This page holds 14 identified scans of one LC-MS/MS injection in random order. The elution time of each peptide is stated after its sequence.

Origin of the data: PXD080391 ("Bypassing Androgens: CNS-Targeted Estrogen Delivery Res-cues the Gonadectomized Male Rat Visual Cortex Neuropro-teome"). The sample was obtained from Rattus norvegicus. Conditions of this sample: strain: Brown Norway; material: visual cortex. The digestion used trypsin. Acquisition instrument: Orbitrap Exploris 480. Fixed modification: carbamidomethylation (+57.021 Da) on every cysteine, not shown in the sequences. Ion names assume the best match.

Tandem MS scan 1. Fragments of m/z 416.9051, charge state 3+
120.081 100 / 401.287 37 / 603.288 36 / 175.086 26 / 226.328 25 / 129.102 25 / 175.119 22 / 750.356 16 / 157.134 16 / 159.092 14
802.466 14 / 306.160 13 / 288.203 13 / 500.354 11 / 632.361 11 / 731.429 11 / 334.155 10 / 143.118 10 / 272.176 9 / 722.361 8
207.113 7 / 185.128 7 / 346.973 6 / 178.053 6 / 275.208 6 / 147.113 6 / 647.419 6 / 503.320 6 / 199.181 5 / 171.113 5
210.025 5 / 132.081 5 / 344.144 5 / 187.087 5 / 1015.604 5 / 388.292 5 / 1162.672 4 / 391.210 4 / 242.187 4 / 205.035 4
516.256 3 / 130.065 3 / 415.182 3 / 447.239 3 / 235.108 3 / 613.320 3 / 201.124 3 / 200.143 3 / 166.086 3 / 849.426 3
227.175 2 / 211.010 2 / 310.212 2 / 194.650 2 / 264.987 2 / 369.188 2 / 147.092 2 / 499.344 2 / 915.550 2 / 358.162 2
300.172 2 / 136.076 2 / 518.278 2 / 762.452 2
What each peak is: 147.11 (y1), 275.21 (y2), 388.29 (y3), 194.65 (y3++), 503.32 (y4), 632.36 (y5), 731.43 (y6), 802.47 (y7), 915.55 (y8), 334.16 (b2), 447.24 (b3), 518.28 (b4), 129.10 (y1-H2O), 306.16 (a2), 344.14 (internal VED), 358.16 (internal EDL), 415.18 (internal AVED), 120.08 (imm(F)), 159.09 (imm(W))
First choice: FWLAVEDLKK (very strong)
Recorded at 65.0 min

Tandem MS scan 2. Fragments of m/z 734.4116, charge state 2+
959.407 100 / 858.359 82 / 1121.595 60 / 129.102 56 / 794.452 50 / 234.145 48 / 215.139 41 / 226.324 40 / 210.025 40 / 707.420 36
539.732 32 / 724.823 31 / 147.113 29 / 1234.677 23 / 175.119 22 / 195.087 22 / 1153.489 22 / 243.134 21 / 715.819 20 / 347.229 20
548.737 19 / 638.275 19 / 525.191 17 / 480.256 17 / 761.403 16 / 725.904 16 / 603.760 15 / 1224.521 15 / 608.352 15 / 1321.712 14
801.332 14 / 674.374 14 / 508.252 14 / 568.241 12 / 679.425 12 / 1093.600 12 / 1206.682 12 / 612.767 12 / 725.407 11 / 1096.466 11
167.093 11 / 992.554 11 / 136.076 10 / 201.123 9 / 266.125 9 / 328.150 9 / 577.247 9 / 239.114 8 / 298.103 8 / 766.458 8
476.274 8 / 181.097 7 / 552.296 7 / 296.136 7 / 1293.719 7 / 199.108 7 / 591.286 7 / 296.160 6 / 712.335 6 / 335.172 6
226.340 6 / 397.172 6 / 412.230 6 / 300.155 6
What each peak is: 147.11 (y1), 234.15 (y2), 347.23 (y3), 476.27 (y4), 674.37 (y6), 761.40 (y7), 412.23 (b4), 608.35 (b6), 707.42 (b7), 794.45 (b8), 992.55 (b10), 1121.60 (b11), 1234.68 (b12), 1321.71 (b13), 129.10 (y1-H2O), 552.30 (b11-H2O++), 679.43 (a7), 766.46 (a8), 1093.60 (a11), 1206.68 (a12), 1293.72 (a13), 725.41 (parent-H2O++), 725.90 (parent-NH3++), 328.15 (internal PTE)
First choice: RAPSPVVSPTELSK (very strong)
Recorded at 38.6 min

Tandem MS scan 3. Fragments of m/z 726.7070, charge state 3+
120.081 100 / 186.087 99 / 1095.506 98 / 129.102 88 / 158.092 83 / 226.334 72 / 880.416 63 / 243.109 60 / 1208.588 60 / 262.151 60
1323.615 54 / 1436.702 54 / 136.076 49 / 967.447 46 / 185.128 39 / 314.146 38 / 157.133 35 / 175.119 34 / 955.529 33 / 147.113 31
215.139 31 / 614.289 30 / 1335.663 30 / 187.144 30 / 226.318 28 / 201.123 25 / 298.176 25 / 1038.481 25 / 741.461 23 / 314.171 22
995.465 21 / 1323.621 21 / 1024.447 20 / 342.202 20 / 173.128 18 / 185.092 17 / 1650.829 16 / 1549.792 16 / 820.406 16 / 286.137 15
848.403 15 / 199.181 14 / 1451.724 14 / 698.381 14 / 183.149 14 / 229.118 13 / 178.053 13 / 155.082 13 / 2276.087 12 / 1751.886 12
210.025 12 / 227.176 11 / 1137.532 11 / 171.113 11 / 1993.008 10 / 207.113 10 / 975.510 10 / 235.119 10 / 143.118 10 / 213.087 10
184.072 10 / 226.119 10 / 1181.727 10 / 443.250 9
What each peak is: 175.12 (y1), 262.15 (y2), 880.42 (y7), 967.45 (y8), 1038.48 (y9), 1095.51 (y10), 1208.59 (y11), 1323.62 (y12), 1436.70 (y13), 1549.79 (y14), 1650.83 (y15), 1751.89 (y16), 1993.01 (y19), 186.09 (b2), 243.11 (b3), 314.15 (b4), 158.09 (a2), 143.12 (internal LG-CO), 157.13 (internal AL-CO), 171.11 (internal LG), 185.09 (internal SP), 185.13 (internal AL), 187.14 (internal LT-CO), 199.18 (internal LL-CO), 201.12 (internal LD-CO), 213.09 (internal PD), 215.14 (internal LT), 227.18 (internal LL), 229.12 (internal LD), 286.14 (internal DLG), 342.20 (internal LLD), 443.25 (internal TLLD), 136.08 (imm(Y))
First choice: NAGALTTLLDLGASPDYKDSR (very strong)
Recorded at 78.5 min

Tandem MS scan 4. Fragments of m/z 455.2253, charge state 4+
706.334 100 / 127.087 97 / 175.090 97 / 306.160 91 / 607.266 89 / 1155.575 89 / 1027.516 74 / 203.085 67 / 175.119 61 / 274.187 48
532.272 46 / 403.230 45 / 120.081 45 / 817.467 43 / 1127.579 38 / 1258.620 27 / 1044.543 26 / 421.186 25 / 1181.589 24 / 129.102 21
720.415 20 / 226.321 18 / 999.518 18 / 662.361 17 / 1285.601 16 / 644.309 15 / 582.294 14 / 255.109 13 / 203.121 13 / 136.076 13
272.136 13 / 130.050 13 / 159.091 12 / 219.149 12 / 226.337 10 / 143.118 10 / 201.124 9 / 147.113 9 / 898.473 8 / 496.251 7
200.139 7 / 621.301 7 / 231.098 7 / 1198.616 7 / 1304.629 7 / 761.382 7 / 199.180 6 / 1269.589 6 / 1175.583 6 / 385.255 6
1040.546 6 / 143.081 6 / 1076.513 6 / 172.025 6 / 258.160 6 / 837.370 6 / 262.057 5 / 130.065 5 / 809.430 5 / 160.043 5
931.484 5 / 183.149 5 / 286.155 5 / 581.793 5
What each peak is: 175.12 (y1), 274.19 (y2), 403.23 (y3), 532.27 (y4), 1076.51 (y8), 1175.58 (y9), 1304.63 (y10), 272.14 (b2), 898.47 (b7), 1027.52 (b8), 1155.58 (b9), 644.31 (y10-NH3++), 255.11 (b2-NH3), 496.25 (b4-H2O), 1269.59 (b10-NH3), 999.52 (a8), 1127.58 (a9)
First choice: DRLEEVREQMEEVR (very strong)
Apparently also in the isolation window: AMVWDMR (2+), giving 203.09 (b2), 306.16 (y2), 421.19 (y3), 607.27 (y4), 706.33 (y5), 837.37 (y6)
Recorded at 55.5 min

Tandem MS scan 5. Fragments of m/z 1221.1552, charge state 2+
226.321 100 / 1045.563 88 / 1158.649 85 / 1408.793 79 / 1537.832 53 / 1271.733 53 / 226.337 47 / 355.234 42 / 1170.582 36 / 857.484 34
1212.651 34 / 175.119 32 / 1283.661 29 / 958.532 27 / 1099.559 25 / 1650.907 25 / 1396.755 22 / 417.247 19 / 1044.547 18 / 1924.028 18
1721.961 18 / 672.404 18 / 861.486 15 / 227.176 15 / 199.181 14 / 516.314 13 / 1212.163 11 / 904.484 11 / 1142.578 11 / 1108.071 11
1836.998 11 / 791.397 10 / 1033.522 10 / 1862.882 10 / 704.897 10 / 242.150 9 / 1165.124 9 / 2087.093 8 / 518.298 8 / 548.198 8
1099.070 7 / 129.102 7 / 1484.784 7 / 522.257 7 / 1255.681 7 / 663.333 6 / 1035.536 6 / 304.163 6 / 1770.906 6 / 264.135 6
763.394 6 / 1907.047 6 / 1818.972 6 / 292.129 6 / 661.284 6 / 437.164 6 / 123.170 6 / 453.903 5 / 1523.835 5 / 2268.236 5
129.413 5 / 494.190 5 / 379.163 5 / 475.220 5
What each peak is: 175.12 (y1), 304.16 (y2), 417.25 (y3), 516.31 (y4), 672.40 (y6), 857.48 (y8), 958.53 (y9), 1045.56 (y10), 1158.65 (y11), 1271.73 (y12), 1408.79 (y13), 704.90 (y13++), 1537.83 (y14), 1650.91 (y15), 1721.96 (y16), 861.49 (y16++), 1837.00 (y17), 1924.03 (y18), 2087.09 (y19), 1108.07 (y20++), 227.18 (b2), 355.23 (b3), 518.30 (b4), 791.40 (b7), 904.48 (b8), 1033.52 (b9), 1170.58 (b10), 1283.66 (b11), 1396.76 (b12), 1818.97 (y17-H2O), 1035.54 (y19-NH3++), 1099.07 (y20-H2O++), 1099.56 (y20-NH3++), 199.18 (a2), 763.39 (a7), 1142.58 (a10), 1212.16 (parent-H2O++), 1212.65 (parent-NH3++), 242.15 (internal LQ), 264.14 (internal QY-CO), 292.13 (internal QY), 379.16 (internal QYS), 437.16 (internal YSDA), 494.19 (internal QYSD)
First choice: LLQYSDALEHLLSTGQGVVLER (very strong)
Recorded at 96.5 min

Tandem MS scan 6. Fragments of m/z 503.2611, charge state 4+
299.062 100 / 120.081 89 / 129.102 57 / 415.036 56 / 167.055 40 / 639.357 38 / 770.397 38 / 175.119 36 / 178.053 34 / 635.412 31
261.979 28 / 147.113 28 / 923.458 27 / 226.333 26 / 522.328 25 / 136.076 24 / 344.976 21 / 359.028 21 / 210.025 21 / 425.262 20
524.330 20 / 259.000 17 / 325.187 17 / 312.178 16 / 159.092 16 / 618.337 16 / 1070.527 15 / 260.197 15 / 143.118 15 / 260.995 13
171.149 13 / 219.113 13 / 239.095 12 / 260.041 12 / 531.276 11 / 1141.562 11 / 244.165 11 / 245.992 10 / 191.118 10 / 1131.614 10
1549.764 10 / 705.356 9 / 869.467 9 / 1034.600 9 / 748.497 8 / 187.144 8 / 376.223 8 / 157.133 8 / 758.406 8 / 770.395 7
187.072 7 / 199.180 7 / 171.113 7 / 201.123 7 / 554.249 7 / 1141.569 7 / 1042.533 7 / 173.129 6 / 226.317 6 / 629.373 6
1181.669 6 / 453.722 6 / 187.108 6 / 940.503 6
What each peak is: 175.12 (y1), 312.18 (y2), 425.26 (y3), 524.33 (y4), 639.36 (y5), 770.40 (y6), 869.47 (y7), 940.50 (y8), 923.46 (b8), 1070.53 (b9), 1141.56 (b10), 453.72 (b8-NH3++), 1042.53 (a9), 120.08 (imm(F))
First choice: KIHSQEEAFAVMDVLHR (very strong)
Recorded at 57.0 min

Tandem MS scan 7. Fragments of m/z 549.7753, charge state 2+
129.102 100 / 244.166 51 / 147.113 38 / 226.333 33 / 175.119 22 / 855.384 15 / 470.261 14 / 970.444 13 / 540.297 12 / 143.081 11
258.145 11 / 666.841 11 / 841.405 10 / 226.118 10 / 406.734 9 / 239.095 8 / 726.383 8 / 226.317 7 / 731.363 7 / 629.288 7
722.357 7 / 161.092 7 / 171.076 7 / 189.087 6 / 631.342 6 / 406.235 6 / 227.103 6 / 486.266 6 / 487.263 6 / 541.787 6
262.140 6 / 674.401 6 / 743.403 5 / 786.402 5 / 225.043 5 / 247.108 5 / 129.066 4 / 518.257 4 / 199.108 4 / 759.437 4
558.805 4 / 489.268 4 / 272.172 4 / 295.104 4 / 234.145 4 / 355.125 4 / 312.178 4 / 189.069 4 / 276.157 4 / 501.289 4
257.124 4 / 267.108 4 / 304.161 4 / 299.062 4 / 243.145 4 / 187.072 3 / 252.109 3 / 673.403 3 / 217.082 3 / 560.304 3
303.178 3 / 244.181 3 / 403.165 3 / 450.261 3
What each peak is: 147.11 (y1), 244.17 (y2), 470.26 (y4), 726.38 (y6), 841.41 (y7), 970.44 (y8), 258.15 (b2), 629.29 (b5), 855.38 (b7), 129.10 (y1-H2O)
First choice: KEDQQPEPK (very strong)
Recorded at 6.3 min

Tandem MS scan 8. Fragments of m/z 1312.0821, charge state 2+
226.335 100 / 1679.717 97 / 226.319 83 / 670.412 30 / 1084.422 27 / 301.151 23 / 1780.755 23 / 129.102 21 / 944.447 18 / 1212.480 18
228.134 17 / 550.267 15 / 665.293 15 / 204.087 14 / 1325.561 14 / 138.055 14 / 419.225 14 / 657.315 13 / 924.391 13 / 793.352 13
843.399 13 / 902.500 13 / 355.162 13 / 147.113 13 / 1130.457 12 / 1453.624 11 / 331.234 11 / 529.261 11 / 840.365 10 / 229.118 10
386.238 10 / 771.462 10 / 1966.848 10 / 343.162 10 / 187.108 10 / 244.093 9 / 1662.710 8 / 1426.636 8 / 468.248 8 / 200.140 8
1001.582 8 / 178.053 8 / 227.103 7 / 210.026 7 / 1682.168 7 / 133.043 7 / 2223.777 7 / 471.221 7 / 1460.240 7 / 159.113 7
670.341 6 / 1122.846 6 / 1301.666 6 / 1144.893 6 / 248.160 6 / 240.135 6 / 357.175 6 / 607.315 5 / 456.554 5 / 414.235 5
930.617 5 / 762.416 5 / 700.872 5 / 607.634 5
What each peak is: 147.11 (y1), 248.16 (y2), 419.23 (y4), 550.27 (y5), 665.29 (y6), 793.35 (y7), 924.39 (y8), 1084.42 (y9), 1212.48 (y10), 1325.56 (y11), 1453.62 (y12), 1679.72 (y14), 840.37 (y14++), 1780.76 (y15), 1966.85 (y16), 187.11 (b2), 301.15 (b3), 414.24 (b4), 529.26 (b5), 657.32 (b6), 843.40 (b7), 944.45 (b8), 129.10 (y1-H2O), 159.11 (a2), 386.24 (a4), 200.14 (internal NL-CO), 227.10 (internal PE), 228.13 (internal NL), 229.12 (internal LD), 244.09 (internal DQ), 343.16 (internal NLD), 355.16 (internal PEQ), 357.18 (internal LDQ), 468.25 (internal PEQI), 471.22 (internal NLDQ), 133.04 (imm(C(cam)))
First choice: SVNLDQWTPEQIQCMQDMGNTK (very strong)
Recorded at 80.4 min

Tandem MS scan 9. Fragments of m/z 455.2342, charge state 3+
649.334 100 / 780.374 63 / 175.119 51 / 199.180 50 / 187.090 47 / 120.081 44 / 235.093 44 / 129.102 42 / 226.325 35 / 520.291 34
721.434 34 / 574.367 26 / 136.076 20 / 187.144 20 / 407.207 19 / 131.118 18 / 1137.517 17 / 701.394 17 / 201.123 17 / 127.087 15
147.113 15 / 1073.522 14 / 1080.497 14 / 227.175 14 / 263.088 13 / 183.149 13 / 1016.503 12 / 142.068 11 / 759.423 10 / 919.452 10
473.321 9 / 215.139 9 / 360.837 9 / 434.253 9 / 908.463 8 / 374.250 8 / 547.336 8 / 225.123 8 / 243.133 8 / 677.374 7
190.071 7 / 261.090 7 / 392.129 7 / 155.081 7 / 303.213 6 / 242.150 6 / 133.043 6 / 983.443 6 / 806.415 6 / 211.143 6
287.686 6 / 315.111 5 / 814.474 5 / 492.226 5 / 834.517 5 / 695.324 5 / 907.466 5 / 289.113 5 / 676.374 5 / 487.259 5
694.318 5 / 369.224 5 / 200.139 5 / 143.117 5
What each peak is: 175.12 (y1), 303.21 (y2), 434.25 (y3), 547.34 (y4), 676.37 (y5), 983.44 (y7), 492.23 (y7++), 1080.50 (y8), 360.84 (y8+++), 1137.52 (y9), 227.18 (b2), 919.45 (y7-CH4SO), 1016.50 (y8-CH4SO), 1073.52 (y9-CH4SO), 199.18 (a2), 133.04 (imm(C(cam)))
First choice: LLGPCM[Oxidation]EIMKR (very strong)
Recorded at 43.7 min

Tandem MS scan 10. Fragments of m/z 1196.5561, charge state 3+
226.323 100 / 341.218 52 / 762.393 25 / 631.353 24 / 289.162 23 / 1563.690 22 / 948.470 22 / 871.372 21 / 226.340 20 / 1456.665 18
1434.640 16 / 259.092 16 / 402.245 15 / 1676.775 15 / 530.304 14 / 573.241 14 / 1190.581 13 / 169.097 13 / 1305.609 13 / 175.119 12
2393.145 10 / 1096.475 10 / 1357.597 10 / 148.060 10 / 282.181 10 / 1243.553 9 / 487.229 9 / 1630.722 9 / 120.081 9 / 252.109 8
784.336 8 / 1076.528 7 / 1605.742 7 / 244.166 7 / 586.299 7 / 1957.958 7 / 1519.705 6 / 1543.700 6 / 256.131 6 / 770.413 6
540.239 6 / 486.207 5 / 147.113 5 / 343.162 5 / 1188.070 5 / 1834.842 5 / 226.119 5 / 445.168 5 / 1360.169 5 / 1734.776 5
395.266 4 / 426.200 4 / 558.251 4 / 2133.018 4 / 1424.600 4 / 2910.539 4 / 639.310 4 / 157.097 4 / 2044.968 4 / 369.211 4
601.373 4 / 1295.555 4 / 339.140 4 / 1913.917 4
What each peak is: 175.12 (y1), 289.16 (y2), 402.25 (y3), 530.30 (y4), 631.35 (y5), 762.39 (y6), 948.47 (y7), 1076.53 (y8), 1190.58 (y9), 1305.61 (y10), 1434.64 (y11), 1563.69 (y12), 1676.78 (y13), 1957.96 (y16), 2044.97 (y17), 252.11 (b2), 339.14 (b3), 486.21 (b4), 573.24 (b5), 784.34 (b7), 871.37 (b8), 1096.48 (b10), 1243.55 (b11), 1357.60 (b12), 1456.67 (b13), 1543.70 (b14), 1630.72 (b15), 540.24 (b10-NH3++), 169.10 (internal PA), 226.12 (internal PQ), 256.13 (internal SPA), 259.09 (internal EE), 282.18 (internal PAL), 343.16 (internal SSPA), 369.21 (internal SPAL), 395.27 (internal PALL), 487.23 (internal PQFN), 586.30 (internal PQFNV), 120.08 (imm(F))
First choice: HNSFSPNSPQFNVSSPALLEEDNQWMTQINR (very strong)
Recorded at 85.7 min

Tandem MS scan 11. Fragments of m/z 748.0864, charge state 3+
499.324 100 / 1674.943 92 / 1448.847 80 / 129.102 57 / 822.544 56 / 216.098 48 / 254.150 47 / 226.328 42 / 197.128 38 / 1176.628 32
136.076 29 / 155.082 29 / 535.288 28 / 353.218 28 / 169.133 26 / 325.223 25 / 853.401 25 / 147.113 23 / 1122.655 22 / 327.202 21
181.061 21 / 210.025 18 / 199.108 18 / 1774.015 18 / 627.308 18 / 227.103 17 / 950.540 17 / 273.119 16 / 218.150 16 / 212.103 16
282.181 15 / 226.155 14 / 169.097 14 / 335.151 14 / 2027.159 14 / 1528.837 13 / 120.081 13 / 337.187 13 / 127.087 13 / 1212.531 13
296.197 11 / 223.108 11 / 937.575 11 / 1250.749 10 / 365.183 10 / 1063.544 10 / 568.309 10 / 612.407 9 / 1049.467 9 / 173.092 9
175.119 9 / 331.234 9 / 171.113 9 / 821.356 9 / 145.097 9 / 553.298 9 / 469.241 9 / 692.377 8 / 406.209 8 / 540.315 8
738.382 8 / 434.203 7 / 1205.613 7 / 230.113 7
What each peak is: 147.11 (y1), 218.15 (y2), 331.23 (y3), 499.32 (y5), 612.41 (y6), 822.54 (y8), 937.58 (y9), 1122.66 (y11), 1250.75 (y12), 1448.85 (y14), 1674.94 (y16), 1774.02 (y17), 2027.16 (y20), 216.10 (b2), 273.12 (b3), 469.24 (b5), 568.31 (b6), 129.10 (y1-H2O), 540.32 (a6), 254.15 (internal GPV), 282.18 (internal IPA), 296.20 (internal PVV), 327.20 (internal PTK), 353.22 (internal GPVV), 553.30 (internal PEPTK), 627.31 (internal PTKGQD)
First choice: SQGPVVPEPTKGQDPIIPALAK (very strong)
Recorded at 63.2 min

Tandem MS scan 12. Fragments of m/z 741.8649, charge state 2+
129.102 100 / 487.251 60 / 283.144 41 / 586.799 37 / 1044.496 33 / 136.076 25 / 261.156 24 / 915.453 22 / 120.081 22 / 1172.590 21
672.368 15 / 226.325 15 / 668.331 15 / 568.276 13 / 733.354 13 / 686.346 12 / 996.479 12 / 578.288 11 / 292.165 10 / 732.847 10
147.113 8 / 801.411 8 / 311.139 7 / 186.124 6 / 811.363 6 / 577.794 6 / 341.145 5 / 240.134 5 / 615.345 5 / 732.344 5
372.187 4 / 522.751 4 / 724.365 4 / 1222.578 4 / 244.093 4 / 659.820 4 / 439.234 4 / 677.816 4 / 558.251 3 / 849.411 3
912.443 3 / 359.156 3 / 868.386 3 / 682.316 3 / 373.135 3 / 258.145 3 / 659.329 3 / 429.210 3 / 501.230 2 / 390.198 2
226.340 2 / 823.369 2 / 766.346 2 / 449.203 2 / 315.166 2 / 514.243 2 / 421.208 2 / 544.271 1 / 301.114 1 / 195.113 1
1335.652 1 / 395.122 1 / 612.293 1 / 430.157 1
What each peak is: 147.11 (y1), 261.16 (y2), 390.20 (y3), 487.25 (y4), 615.35 (y5), 672.37 (y6), 801.41 (y7), 915.45 (y8), 1044.50 (y9), 522.75 (y9++), 1172.59 (y10), 586.80 (y10++), 1335.65 (y11), 668.33 (y11++), 311.14 (b2), 439.23 (b3), 568.28 (b4), 682.32 (b5), 811.36 (b6), 868.39 (b7), 996.48 (b8), 1222.58 (b10), 129.10 (y1-H2O), 372.19 (y3-H2O), 514.24 (y9-NH3++), 577.79 (y10-H2O++), 578.29 (y10-NH3++), 659.33 (y11-H2O++), 659.82 (y11-NH3++), 283.14 (a2), 733.35 (parent-NH3++), 186.12 (internal GK), 240.13 (internal KE-H2O), 244.09 (internal EN), 258.15 (internal KE), 292.17 (internal YK), 301.11 (internal NEG), 315.17 (internal EGK), 341.15 (internal PEN), 373.14 (internal ENE), 421.21 (internal YKE), 429.21 (internal NEGK), 430.16 (internal ENEG), 501.23 (internal KENE), 120.08 (imm(F)), 136.08 (imm(Y))
First choice: FYKENEGKPENK (very strong)
Recorded at 15.6 min

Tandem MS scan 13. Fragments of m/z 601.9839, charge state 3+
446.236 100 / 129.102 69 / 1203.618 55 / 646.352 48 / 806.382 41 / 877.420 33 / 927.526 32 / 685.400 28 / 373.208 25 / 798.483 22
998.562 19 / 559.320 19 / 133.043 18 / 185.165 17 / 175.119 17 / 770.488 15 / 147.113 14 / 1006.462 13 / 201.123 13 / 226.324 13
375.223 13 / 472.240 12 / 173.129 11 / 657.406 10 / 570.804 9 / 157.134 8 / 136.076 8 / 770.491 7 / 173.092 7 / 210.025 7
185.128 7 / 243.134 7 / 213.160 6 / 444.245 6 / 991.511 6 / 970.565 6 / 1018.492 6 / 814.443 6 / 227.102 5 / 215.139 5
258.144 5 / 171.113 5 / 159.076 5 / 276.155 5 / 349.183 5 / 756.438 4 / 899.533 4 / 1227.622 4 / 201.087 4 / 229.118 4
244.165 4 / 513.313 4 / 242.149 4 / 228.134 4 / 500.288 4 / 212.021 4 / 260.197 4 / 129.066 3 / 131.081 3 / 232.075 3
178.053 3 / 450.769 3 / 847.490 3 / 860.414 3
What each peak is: 175.12 (y1), 349.18 (y3), 446.24 (y4), 559.32 (y5), 646.35 (y6), 806.38 (y7), 877.42 (y8), 1006.46 (y9), 513.31 (b4), 685.40 (b6), 798.48 (b7), 927.53 (b8), 998.56 (b9), 1227.62 (b11-H2O), 657.41 (a6), 770.49 (a7), 899.53 (a8), 970.57 (a9), 157.13 (internal AL-CO), 173.09 (internal TA), 173.13 (internal SL-CO), 185.13 (internal AL), 201.09 (internal EA), 201.12 (internal SL), 215.14 (internal LE-CO), 229.12 (internal VE), 232.08 (internal AC), 243.13 (internal LE), 133.04 (imm(C(cam)))
First choice: KRVETALEACSLPSSR (very strong)
Recorded at 36.1 min

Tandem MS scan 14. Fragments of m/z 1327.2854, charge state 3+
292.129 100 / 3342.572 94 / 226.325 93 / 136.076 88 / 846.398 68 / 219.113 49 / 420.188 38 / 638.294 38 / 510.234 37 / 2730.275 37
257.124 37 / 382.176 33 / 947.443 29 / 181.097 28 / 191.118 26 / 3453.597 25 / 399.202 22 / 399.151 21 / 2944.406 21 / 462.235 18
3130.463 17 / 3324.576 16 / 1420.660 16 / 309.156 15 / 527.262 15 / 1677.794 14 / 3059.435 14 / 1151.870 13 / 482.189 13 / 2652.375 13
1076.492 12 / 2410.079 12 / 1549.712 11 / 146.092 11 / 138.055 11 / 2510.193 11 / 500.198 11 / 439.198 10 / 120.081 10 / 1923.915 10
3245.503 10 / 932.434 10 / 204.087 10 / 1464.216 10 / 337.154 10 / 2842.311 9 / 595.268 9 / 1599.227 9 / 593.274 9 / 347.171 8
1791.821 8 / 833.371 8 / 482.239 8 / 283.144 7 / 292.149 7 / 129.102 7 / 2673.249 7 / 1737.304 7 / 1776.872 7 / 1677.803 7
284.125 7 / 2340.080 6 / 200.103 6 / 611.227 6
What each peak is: 462.24 (y3), 846.40 (y7), 947.44 (y8), 1076.49 (y9), 1420.66 (y12), 1549.71 (y13), 1677.79 (y14), 1776.87 (y15), 2340.08 (y20), 2510.19 (y22), 2673.25 (y23), 2730.28 (y24), 2944.41 (y26), 3059.44 (y27), 3130.46 (y28), 3245.50 (y29), 3342.57 (y30), 219.11 (b2), 382.18 (b3), 510.23 (b4), 638.29 (b5), 129.10 (y1-H2O), 3453.60 (y31-NH3), 191.12 (a2), 482.24 (a4), 257.12 (internal QQ), 284.13 (internal PDA), 292.13 (internal YQ), 399.15 (internal PDAD), 420.19 (internal YQQ), 439.20 (internal FYQ), 500.20 (internal PDADT), 120.08 (imm(F)), 136.08 (imm(Y))
First choice: AFYQQPDADTIGYVASEEAFVKESKEETPGTEWEK (very strong)
Recorded at 80.0 min